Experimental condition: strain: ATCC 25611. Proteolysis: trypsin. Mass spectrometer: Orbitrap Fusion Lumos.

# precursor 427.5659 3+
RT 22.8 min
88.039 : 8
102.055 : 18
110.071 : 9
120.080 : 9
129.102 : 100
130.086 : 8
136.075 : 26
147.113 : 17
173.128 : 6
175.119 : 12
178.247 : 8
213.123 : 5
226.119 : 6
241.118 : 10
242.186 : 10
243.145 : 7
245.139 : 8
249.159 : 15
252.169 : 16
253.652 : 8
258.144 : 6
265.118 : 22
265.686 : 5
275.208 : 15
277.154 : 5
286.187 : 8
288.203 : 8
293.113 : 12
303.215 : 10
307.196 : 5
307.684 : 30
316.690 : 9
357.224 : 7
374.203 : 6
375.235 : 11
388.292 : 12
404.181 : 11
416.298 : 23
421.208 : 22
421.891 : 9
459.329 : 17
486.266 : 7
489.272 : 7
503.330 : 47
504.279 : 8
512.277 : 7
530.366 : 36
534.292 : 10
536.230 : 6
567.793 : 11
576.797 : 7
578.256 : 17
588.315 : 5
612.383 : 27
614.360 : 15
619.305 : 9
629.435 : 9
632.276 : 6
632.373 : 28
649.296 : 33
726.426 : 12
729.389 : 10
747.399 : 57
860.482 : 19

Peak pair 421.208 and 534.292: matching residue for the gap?
Spacing 113.084 -> leucine or isoleucine (L/I), residue mass 113.084.

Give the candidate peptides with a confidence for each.
KEYIDESLRK (confidence 99%)

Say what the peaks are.
| m/z | ion |
|---|---|
| 147.113 | y_1 |
| 303.215 | y_2 |
| 416.298 | y_3 |
| 503.330 | y_4 |
| 252.169 | y_4++ |
| 632.373 | y_5 |
| 316.690 | y_5++ |
| 747.399 | y_6 |
| 374.203 | y_6++ |
| 860.482 | y_7 |
| 512.277 | y_8++ |
| 576.797 | y_9++ |
| 258.144 | b_2 |
| 421.208 | b_3 |
| 534.292 | b_4 |
| 567.793 | b_9++ |
| 129.102 | y_1-H2O |
| 130.086 | y_1-NH3 |
| 286.187 | y_2-NH3 |
| 614.360 | y_5-H2O |
| 307.684 | y_5-H2O++ |
| 729.389 | y_6-H2O |
| 241.118 | b_2-NH3 |
| 404.181 | b_3-NH3 |
| 421.891 | prec-NH3+++ |
| 249.159 | internal-YI-CO |
| 265.118 | internal-EY-CO |
| 277.154 | internal-YI |
| 293.113 | internal-EY |
| 357.224 | internal-SLR |
| 486.266 | internal-ESLR |
| 88.039 | immonium D |
| 102.055 | immonium E |
| 136.075 | immonium Y |
Probable co-eluting peptide: KNYDGAVAALKK, charge 3, m/z 426.58; its peaks: b_2 243.145, y_2 275.208, y_3 388.292, y_4 459.329, y_5 530.366, b_5 578.256, y_6 629.435, b_6 649.296